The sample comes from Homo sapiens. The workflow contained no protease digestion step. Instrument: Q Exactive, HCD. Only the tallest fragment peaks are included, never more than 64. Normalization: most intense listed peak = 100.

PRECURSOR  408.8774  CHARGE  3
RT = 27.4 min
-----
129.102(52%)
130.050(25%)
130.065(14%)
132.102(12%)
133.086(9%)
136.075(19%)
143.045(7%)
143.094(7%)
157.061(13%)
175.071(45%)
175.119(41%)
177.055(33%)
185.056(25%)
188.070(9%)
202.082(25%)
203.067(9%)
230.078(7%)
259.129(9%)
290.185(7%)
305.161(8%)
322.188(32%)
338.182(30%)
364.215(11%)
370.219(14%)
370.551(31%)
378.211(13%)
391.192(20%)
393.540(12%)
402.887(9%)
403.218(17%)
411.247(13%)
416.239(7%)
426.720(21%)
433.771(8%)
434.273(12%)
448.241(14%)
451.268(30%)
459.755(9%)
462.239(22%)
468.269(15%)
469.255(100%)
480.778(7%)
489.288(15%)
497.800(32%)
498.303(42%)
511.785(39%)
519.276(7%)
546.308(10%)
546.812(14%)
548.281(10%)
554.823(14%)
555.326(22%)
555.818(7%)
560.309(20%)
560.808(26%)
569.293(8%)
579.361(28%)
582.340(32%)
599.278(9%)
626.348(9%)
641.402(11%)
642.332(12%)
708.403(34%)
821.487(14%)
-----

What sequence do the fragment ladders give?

With a charge of 3+, the precursor at m/z 408.8774 amounts to 1223.610 Da as a neutral molecule.

y-ion series, C-terminus onward, starting at 19.018 (water plus a proton):
y1 175.119: +156.101 = R
y2 338.182: +163.063 = Y
y3 451.268: +113.086 = L/I
y4 579.361: +128.093 = K
y5 708.403: +129.042 = E
y6 821.487: +113.084 = L/I
Between the last y ion and the whole peptide (MH+): 403.13 = a stretch of undetermined residues

That gives <403.13>LEKLYR; these steps do not settle the rest. Read L as L or I.

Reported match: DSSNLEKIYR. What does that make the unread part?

403.13 = DSSN (calculated 403.134)
Calculated mass 1223.615 Da; observed 1223.610 Da.

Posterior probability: 0.99
What each peak is:
immonium Y: 136.075
a2: 175.071
y1: 175.119
b2-18: 185.056
b2: 203.067
y4^2: 290.185
y2: 338.182
y6^2: 411.247
y3: 451.268
y7-17^2: 459.755
y7^2: 468.269
y8^2: 511.785
y4: 579.361
y5: 708.403
y6: 821.487